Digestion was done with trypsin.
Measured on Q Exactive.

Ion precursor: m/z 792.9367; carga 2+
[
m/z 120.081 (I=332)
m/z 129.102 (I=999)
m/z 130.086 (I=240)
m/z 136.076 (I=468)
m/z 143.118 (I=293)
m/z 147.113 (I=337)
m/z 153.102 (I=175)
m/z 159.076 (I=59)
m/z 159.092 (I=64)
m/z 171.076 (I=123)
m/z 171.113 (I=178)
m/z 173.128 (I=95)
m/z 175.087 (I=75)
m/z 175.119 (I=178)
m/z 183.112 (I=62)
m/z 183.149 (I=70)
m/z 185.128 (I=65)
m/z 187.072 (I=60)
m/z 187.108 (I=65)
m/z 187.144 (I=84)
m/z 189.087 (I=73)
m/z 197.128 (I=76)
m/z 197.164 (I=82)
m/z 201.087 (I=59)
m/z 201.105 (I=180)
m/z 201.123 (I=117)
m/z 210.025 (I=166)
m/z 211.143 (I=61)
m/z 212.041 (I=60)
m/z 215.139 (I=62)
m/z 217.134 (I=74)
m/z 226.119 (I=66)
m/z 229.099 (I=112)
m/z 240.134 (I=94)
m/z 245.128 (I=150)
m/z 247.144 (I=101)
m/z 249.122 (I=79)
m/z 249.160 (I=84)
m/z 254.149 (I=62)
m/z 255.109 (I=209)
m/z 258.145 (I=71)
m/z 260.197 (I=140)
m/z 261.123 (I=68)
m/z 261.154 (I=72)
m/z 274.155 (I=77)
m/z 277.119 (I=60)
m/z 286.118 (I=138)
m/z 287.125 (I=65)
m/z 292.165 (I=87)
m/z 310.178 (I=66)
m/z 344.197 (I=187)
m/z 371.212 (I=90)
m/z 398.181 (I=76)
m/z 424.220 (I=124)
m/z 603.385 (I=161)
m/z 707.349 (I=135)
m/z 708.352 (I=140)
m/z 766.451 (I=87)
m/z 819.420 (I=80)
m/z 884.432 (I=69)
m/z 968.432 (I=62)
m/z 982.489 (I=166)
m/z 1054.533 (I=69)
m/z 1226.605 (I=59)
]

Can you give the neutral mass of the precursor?
A neutral mass of 1583.859 Da follows from (m/z − 1.00728) × 2.

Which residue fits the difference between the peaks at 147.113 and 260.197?
The interval measures 113.084 and matches leucine or isoleucine (L/I), residue mass 113.084.

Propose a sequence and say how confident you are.
KYIEGLDYPFVIK, almost certain

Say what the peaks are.
  129.102 y1-H2O
  136.076 Imm-Y
  147.113 y1
  120.081 Imm-F
  130.086 y1-NH3
  344.197 internal-PFV
  982.489 b8
  603.385 y5
  260.197 y2
  292.165 b2
  766.451 y6
  819.420 b7
  274.155 b2-H2O
  1226.605 b10

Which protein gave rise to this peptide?
Phosphoribosylamine--glycine ligase (purD, Q73N88), residues 137 to 149.

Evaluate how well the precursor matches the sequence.
theoretical_mz=792.9372; error=-0.7 ppm.